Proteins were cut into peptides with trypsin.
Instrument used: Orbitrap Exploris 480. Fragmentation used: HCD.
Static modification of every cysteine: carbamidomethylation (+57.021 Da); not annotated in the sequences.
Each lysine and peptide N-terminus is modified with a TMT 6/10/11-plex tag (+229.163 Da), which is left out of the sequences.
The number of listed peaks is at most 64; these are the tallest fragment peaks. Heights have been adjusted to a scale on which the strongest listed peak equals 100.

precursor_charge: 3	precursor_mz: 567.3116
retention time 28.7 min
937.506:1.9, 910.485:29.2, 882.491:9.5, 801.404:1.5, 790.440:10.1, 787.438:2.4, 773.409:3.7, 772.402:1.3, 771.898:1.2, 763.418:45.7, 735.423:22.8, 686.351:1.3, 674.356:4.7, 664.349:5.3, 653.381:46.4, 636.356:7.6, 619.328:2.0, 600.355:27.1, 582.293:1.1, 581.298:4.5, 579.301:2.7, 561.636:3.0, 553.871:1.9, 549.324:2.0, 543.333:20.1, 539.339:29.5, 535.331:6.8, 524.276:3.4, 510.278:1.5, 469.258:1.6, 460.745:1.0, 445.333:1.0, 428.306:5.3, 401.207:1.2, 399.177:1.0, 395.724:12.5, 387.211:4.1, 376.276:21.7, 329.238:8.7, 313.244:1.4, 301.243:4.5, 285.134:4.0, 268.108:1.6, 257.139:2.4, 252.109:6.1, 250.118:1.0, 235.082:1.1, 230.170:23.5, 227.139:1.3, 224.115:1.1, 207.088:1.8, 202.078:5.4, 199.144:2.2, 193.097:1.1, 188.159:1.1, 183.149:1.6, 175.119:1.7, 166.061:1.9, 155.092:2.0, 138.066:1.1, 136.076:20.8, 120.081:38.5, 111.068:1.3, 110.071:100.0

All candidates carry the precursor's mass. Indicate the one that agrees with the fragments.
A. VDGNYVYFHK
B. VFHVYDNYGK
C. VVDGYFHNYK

C. b and y ions that find a matching peak: 3 for A, 3 for B and 17 for C.

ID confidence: secure, 99%
Fragment assignments:
110.071 immonium H
653.381 y3
763.418 b5
120.081 immonium F
539.339 y2
910.485 b6
600.355 b4
230.170 intact tag
735.423 a5
376.276 y1
136.076 immonium Y
543.333 b3
395.724 y4 2+
790.440 y4
882.491 a6
329.238 b1
636.356 y3-NH3
252.109 int. HN
428.306 b2
301.243 a1
581.298 b8 2+
387.211 y4-NH3 2+
285.134 int. FH
773.409 y4-NH3
524.276 b7 2+
561.636 parent-NH3 3+
579.301 y7 2+
257.139 int. FH-CO
937.506 y5
469.258 y5 2+
686.351 y9 2+
224.115 int. HN-CO
399.177 int. FHN
460.745 y5-NH3 2+